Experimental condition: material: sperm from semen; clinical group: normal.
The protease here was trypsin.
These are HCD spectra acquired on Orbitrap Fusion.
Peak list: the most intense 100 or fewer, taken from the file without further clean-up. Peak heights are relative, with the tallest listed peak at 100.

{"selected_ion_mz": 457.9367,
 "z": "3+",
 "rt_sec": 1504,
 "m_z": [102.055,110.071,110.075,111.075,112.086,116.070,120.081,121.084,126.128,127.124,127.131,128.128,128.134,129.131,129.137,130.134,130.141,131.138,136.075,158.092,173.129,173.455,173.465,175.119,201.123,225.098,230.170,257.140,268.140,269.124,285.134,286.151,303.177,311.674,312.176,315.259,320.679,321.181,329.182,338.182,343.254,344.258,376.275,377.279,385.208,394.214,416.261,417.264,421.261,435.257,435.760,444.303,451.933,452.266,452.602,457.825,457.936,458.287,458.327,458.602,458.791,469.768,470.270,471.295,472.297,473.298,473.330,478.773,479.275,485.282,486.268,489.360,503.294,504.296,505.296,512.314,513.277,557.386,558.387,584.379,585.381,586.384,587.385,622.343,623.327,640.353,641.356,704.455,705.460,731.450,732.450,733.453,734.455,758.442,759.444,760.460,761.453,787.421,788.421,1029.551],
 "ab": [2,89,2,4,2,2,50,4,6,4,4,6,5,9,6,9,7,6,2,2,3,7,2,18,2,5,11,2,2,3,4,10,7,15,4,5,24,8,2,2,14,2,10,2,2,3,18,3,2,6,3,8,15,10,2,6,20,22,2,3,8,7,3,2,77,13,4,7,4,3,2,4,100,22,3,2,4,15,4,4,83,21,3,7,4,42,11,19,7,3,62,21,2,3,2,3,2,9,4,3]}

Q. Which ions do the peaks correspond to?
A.
175.119: y1
303.177: y2
416.261: y3
503.294: y4
640.353: y5
320.679: y5++
787.421: y6
394.214: y6++
1029.551: y8
343.254: b1
472.297: b2
585.381: b3
732.450: b4
435.257: b5++
478.773: b6++
158.092: y1-NH3
286.151: y2-NH3
485.282: y4-H2O
486.268: y4-NH3
622.343: y5-H2O
623.327: y5-NH3
311.674: y5-H2O++
385.208: y6-H2O++
469.768: b6-H2O++
315.259: a1
444.303: a2
557.386: a3
704.455: a4
451.933: precursor-H2O+++
457.936: precursor+++
173.129: internal-SI-CO
201.123: internal-SI
225.098: internal-HS
257.140: internal-FH-CO
285.134: internal-FH
329.182: internal-SIQ
338.182: internal-HSI
102.055: imm(E)
110.071: imm(H)
112.086: imm(R-NH3)
120.081: imm(F)
230.170: tag ion
126.128: reporter ion
127.124: reporter ion
127.131: reporter ion
128.128: reporter ion
128.134: reporter ion
129.131: reporter ion
129.137: reporter ion
130.134: reporter ion
130.141: reporter ion
131.138: reporter ion
111.075: imm(H) iso1
121.084: imm(F) iso1
312.176: y5-H2O++ iso1
321.181: y5++ iso1
344.258: b1 iso1
417.264: y3 iso1
435.760: b5++ iso1
452.266: precursor-H2O+++ iso1
452.602: precursor-H2O+++ iso2
470.270: b6-H2O++ iso1
473.298: b2 iso1
479.275: b6++ iso1
504.296: y4 iso1
505.296: y4 iso2
558.387: a3 iso1
586.384: b3 iso1
587.385: b3 iso2
641.356: y5 iso1
705.460: a4 iso1
733.453: b4 iso1
734.455: b4 iso2
788.421: y6 iso1

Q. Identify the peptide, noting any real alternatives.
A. (+229.16)-LELFHSIQR [99%]

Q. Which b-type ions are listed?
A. b1, b2, b3, b4, b5 and b6.

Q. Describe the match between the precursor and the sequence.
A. The m/z should be 457.9364 in theory, so the error is +0.7 ppm.